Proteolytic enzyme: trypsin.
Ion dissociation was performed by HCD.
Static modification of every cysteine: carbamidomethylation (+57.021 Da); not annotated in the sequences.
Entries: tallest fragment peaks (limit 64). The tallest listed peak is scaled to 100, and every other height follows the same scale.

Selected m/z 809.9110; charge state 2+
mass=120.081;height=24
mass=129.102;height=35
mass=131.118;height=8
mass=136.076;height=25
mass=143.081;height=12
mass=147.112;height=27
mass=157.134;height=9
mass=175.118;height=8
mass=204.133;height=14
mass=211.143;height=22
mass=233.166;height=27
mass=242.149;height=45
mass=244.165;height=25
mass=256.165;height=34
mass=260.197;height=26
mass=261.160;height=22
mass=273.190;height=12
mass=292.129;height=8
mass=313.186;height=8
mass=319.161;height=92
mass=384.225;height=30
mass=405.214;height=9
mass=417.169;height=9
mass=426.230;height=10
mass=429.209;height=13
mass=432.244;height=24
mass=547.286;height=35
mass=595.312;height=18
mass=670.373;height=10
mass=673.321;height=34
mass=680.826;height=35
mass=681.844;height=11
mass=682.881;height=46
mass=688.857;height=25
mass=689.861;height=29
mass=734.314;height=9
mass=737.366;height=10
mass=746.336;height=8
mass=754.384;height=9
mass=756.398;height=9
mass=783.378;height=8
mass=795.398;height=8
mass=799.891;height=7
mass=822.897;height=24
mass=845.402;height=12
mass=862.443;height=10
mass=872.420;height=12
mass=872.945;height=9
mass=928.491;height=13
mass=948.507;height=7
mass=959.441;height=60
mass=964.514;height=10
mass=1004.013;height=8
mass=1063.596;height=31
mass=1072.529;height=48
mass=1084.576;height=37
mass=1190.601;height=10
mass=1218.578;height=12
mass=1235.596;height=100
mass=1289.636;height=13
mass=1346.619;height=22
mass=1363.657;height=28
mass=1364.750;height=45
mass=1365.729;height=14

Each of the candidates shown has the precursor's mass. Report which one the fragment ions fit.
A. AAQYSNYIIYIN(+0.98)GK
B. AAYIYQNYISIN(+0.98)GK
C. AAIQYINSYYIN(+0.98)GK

Selected: C, AAIQYINSYYIN(+0.98)GK. Matched b and y fragment ions: 6 for A, 5 for B and 14 for C.

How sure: 0.99
Ions assigned: 129.102: y1-H2O, 136.076: imm. Y, 143.081: b2, 147.112: y1, 204.133: y2, 242.149: int IQ, 256.165: b3, 292.129: int QY, 313.186: int AIQ, 319.161: y3, 384.225: b4, 405.214: int IQY, 432.244: y4, 547.286: b5, 595.312: y5, 673.321: y11-H2O++, 756.398: b7-H2O, 845.402: y7, 959.441: y8, 1072.529: y9, 1235.596: y10, 1346.619: y11-NH3, 1363.657: y11